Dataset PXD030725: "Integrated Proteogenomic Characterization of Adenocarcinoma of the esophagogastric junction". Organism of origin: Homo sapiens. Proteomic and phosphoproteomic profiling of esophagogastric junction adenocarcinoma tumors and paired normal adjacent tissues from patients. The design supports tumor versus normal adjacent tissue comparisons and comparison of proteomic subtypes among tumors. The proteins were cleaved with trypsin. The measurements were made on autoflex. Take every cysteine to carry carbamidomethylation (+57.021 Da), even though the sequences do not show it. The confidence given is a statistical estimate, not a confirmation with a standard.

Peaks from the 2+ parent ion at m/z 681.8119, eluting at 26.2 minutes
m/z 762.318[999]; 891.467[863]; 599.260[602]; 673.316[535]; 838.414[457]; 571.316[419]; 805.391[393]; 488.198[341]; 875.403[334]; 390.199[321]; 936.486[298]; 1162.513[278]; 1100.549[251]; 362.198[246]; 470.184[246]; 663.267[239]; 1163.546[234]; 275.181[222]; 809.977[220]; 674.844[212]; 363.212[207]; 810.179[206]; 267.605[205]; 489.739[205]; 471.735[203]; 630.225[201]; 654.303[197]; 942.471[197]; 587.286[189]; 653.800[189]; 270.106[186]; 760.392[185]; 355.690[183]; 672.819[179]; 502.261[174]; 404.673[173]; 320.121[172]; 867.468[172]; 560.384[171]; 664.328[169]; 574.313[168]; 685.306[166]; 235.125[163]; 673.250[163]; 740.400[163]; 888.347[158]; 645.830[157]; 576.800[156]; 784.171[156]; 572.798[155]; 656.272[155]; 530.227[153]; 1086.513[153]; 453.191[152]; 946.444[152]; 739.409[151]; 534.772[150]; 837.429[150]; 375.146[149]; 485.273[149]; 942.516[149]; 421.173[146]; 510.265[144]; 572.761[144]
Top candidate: GDFTHDQSISQK 98%
Modified residues: none
Chemical formula: C57H87N17O22
Theoretical neutral mass: 1361.6212 Da
Mass error: -8.7 ppm
Bond coverage: 6 of 11
Order not shown by the fragments: G1-F3, Q7-S8, S10-K12
Annotation: 320.121 -> b3, 362.198 -> y3, 421.173 -> b4, 471.735 -> y8^2+, 587.286 -> y10-NH3^2+, 672.819 -> p-H2O^2+, 673.250 -> b6, 673.316 -> p-NH3^2+, 805.391 -> y7, 888.347 -> b8, 942.471 -> y8